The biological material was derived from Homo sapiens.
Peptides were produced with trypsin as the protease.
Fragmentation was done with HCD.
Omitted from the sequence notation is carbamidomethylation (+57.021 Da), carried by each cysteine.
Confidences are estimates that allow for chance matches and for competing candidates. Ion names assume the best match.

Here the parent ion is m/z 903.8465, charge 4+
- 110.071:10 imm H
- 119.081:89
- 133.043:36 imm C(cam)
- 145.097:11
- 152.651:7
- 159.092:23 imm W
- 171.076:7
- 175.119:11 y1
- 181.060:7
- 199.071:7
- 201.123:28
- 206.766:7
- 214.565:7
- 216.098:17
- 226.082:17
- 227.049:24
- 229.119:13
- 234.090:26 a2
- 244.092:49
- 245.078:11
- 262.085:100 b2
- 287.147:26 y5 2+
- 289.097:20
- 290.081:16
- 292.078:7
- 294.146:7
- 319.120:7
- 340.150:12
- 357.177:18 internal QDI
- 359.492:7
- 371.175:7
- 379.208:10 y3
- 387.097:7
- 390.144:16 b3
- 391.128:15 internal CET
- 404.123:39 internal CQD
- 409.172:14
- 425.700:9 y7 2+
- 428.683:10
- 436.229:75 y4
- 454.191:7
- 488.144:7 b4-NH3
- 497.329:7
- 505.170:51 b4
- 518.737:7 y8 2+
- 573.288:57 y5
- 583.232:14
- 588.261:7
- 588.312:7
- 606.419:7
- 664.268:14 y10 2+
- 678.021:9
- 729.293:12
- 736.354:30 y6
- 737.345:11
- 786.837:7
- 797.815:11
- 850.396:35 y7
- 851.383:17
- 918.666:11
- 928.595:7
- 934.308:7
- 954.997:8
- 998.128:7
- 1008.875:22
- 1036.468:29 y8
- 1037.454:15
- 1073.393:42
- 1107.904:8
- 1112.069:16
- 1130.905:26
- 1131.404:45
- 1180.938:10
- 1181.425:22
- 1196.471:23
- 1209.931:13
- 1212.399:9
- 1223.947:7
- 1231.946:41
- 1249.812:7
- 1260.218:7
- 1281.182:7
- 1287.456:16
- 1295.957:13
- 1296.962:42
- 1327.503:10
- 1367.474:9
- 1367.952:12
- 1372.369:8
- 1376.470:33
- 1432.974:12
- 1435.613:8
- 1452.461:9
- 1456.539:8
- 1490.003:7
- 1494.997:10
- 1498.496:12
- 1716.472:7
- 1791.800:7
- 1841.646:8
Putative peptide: TCQDIN[Deamidated]ECETTNECREDEMCWNYHGGFR [40%]; or TCQDINECETTN[Deamidated]ECREDEMCWNYHGGFR [40%]; or other [20%]
Protein: EGF-containing fibulin-like extracellular matrix protein 1 (EFEMP1, Q12805); Residues: 331-358; Protein's organism: Homo sapiens; Measured neutral mass: 3611.357 Da